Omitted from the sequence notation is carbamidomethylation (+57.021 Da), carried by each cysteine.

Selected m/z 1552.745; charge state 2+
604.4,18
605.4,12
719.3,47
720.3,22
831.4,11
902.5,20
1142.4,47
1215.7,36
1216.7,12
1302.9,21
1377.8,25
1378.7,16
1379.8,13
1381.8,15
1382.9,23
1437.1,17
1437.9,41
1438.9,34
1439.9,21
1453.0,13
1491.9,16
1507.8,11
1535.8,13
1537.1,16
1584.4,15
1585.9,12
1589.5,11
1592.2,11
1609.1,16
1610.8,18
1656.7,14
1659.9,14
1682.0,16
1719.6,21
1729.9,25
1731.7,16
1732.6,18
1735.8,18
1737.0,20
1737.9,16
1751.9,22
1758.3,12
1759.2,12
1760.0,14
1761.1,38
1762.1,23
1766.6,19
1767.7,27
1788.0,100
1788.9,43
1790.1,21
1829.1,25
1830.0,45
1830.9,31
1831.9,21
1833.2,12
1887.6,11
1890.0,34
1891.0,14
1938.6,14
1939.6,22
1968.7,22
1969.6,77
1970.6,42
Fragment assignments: {"831.4": "y6", "902.5": "y7 or b8-NH3", "1142.4": "y22++", "1215.7": "y10", "1216.7": "y10 M+1", "1302.9": "y25++", "1382.9": "y26++", "1585.9": "b16-NH3 or y14-H2O", "1788.0": "y16", "1788.9": "y16 M+1", "1890.0": "b19", "1891.0": "b19 M+1"}
Likeliest peptide: NILCYSAPAAGAKPSTATDEAIATCLYFK (high)
Modified residues: only the fixed ones | Elemental formula: C137H214N34O44S2 | Theoretical neutral mass: 3103.4995 Da | Intensity explained: 25% | Bonds covered: 6 of 28 | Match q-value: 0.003 | Source protein: Uncharacterized protein (CHLRE_01g028850v5, A8HQC6) | Location: 118-146 | Species: Chlamydomonas reinhardtii | Stretches of unproven order: N1-L3, Y5-A7, P8-K13, P14-D19, E20-A23, T24-K29

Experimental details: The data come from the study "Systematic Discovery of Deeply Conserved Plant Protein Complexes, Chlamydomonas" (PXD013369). Origin (species): Chlamydomonas reinhardtii. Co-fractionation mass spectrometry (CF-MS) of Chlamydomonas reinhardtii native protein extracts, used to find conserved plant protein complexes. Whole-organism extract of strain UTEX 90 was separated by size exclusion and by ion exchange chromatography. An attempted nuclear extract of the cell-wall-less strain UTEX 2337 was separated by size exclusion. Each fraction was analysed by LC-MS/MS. Sample conditions: run type: fraction series; strain: UTEX 2337 (cell wall-less); material: whole cells; extract: nuclear extract (CelLytic PN kit); method: size exclusion fractionation (BioSep-SEC-s4000), Orbitrap Fusion; fraction: 34. The proteins underwent trypsin digestion. Fragments were measured at unit resolution, so match them within 0.5 m/z.